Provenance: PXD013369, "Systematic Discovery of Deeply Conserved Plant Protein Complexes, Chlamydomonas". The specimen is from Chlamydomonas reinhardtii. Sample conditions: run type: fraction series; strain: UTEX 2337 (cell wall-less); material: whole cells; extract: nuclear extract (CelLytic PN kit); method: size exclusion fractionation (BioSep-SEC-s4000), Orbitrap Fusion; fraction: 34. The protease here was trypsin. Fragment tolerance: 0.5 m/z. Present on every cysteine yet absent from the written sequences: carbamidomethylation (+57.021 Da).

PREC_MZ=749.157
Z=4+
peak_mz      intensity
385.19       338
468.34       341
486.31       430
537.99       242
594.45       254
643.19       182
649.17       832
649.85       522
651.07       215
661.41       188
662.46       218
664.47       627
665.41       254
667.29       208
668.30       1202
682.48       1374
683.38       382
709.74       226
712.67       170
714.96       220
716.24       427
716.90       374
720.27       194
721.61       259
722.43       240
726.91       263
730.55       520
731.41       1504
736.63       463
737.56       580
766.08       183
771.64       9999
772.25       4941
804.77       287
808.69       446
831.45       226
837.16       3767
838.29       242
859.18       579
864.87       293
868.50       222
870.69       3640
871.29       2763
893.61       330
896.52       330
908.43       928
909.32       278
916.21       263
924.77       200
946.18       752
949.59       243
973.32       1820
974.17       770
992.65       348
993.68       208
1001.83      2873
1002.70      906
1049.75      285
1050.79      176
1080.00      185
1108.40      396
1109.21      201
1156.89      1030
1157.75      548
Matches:
- ASLITPVPGGVGPMTIAMLLQNTLESARR, confident, 99%
Modified residues: none; Monoisotopic mass: 2992.6202 Da; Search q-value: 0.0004; Protein match: Uncharacterized protein (CHLRE_03g182450v5, A8JH65); Organism: Chlamydomonas reinhardtii; Precursor neutral mass: 2992.599 Da; Stretches of unproven order: A1-L3, P6-V7, P8-G10, P13-M14, T15-T23, L24-R29
Marked peaks: y22^3 = 771.64, y24^3 = 837.16, y25^3 = 870.69, y18^2 = 1001.83, y17^2 = 973.32, y6 = 731.41, b7 = 682.48, y18^3 = 668.30, y22^2 = 1156.89, y26^3 = 908.43, y17^3 = 649.17, b7-H2O = 664.47, y15^2 = 859.18, b5 = 486.31, b7 iso1 = 683.38, b5-H2O = 468.34, b10 = 893.61, b12 = 1049.75, b7-H2O iso1 = 665.41, b12 iso1 = 1050.79